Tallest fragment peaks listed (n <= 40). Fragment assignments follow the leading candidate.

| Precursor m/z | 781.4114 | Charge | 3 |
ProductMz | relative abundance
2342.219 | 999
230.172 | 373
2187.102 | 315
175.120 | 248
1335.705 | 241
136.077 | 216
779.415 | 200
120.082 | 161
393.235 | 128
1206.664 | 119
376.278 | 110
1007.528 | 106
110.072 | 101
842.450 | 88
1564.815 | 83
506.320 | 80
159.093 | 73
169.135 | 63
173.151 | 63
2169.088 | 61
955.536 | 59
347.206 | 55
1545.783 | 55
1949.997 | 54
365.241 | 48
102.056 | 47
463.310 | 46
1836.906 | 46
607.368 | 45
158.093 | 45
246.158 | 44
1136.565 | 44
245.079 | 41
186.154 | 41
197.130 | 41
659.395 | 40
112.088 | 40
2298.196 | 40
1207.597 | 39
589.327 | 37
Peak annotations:
175.120: y1 +R
246.158: y2 +A
347.206: y3 +T
589.327: y5 +LE
1206.664: y10
1335.705: y11 +E
1836.906: y16
1949.997: y17 +I
393.235: b1 +[TMT6plex]-Y
506.320: b2 +I
607.368: b3 +T
779.415: b5 +GD
1007.528: b7 +ID
1136.565: b8 +E
1207.597: b9 +A
158.093: y1-17
842.450: y7-17
955.536: y8-17
365.241: a1
2342.219: prec
245.079: int. DE
102.056: E immonium
112.088: R-17 immonium
136.077: Y immonium
230.172: tag ion
Interpretation: [TMT6plex]-YITGDIDEAYLNRLETAR (very strong)
Theoretical neutral mass: 2341.2117 Da; Backbone bonds with an ion: 11 of 17; Protein's organism: Cupriavidus necator; Neutral mass: 2341.212 Da; Residues the ladder does not order: G4-D5, I6-D7, Y10-R13, L14-E15

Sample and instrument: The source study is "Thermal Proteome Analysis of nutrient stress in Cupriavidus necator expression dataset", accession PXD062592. Origin (species): Cupriavidus necator H16. Enzyme used for proteolysis: trypsin. The mass spectrometer used for acquisition was Q Exactive. The software merged each recognised isotope cluster into one peak at charge 1.